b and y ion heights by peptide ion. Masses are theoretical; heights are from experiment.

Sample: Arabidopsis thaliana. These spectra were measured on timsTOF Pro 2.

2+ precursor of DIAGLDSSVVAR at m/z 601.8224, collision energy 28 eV
357.177 ... 999 b4,
531.325 ... 450 y5,
618.357 ... 770 y6,
733.384 ... 328 y7,
903.489 ... 704 y9,
974.527 ... 540 y10

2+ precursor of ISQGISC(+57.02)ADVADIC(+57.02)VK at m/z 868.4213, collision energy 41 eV
246.181 ... 749 y2,
386.203 ... 724 b4,
499.287 ... 549 b5,
519.296 ... 416 y4,
705.360 ... 999 y6,
746.350 ... 533 b7,
919.455 ... 117 y8,
932.414 ... 258 b9,
990.492 ... 758 y9,
1150.523 ... 691 y10,
1217.547 ... 907 b12,
1237.555 ... 907 y11,
1350.639 ... 524 y12,
1407.661 ... 208 y13

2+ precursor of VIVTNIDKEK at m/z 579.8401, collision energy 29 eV
213.160 ... 999 b2,
404.250 ... 719 y3,
519.277 ... 505 y4,
632.361 ... 359 y5,
746.404 ... 556 y6,
847.452 ... 769 y7,
946.520 ... 589 y8,
1012.567 ... 359 b9

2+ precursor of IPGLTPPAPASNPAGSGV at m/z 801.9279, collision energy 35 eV
482.297 ... 717 b5,
487.251 ... 920 y6,
601.294 ... 999 y7,
747.440 ... 762 b8,
915.530 ... 342 b10,
1002.562 ... 592 b11,
1116.605 ... 500 b12,
1121.559 ... 447 y13,
1284.695 ... 874 b14

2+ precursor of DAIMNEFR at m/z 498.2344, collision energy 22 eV
300.155 ... 413 b3,
322.187 ... 378 y2,
565.273 ... 617 y4,
696.313 ... 999 y5,
809.397 ... 339 y6

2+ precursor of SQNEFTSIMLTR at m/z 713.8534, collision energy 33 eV
276.167 ... 904 y2,
389.251 ... 614 y3,
459.183 ... 396 b4,
520.291 ... 396 y4,
633.375 ... 603 y5,
720.407 ... 636 y6,
821.455 ... 999 y7,
968.523 ... 312 y8,
1097.566 ... 474 y9,
1211.609 ... 123 y10

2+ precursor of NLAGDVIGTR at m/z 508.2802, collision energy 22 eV
299.171 ... 784 b3,
545.341 ... 743 y5,
660.367 ... 546 y6,
717.389 ... 900 y7,
788.426 ... 999 y8

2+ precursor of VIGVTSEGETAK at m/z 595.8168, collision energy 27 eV
270.181 ... 385 b3,
369.250 ... 642 b4,
505.262 ... 999 y5,
721.336 ... 856 y7,
822.384 ... 949 y8,
921.452 ... 328 y9,
978.474 ... 806 y10

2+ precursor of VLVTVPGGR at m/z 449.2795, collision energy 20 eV
213.160 ... 847 b2,
312.228 ... 937 b3,
386.215 ... 758 y4,
485.283 ... 475 y5,
512.344 ... 517 b5,
586.331 ... 999 y6,
685.399 ... 820 y7

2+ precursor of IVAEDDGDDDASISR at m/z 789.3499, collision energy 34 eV
262.151 ... 600 y2,
375.235 ... 612 y3,
413.239 ... 757 b4,
462.267 ... 491 y4,
528.266 ... 266 b5,
533.304 ... 728 y5,
643.293 ... 260 b6,
648.331 ... 641 y6,
763.358 ... 543 y7,
815.342 ... 468 b8,
878.385 ... 341 y8,
930.369 ... 439 b9,
935.406 ... 525 y9,
1050.433 ... 381 y10,
1165.460 ... 549 y11,
1294.503 ... 260 y12,
1365.540 ... 999 y13

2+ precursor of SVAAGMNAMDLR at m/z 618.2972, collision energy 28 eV
258.145 ... 849 b3,
288.203 ... 912 y2,
329.182 ... 849 b4,
403.230 ... 637 y3,
517.244 ... 381 b6,
534.270 ... 337 y4,
605.308 ... 119 y5,
719.350 ... 999 y6,
850.391 ... 425 y7,
907.412 ... 493 y8,
948.391 ... 200 b10,
978.450 ... 724 y9,
1049.487 ... 406 y10

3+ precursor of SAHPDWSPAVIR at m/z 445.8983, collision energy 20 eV
387.271 ... 679 y3,
458.309 ... 603 y4,
508.215 ... 641 b5,
520.780 ... 584 y9 2+,
555.361 ... 999 y5,
694.294 ... 405 b6,
781.326 ... 207 b7,
949.416 ... 226 b9,
1048.485 ... 240 b10

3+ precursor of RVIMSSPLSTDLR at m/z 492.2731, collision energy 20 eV
288.203 ... 258 y2,
386.213 ... 599 b7 2+,
401.227 ... 999 y7 2+,
403.230 ... 458 y3,
444.743 ... 400 y8 2+,
486.271 ... 841 b9 2+,
500.301 ... 284 b4,
504.278 ... 436 y4,
587.333 ... 200 b5,
591.310 ... 836 y5,
674.365 ... 405 b6,
704.394 ... 263 y6,
801.446 ... 468 y7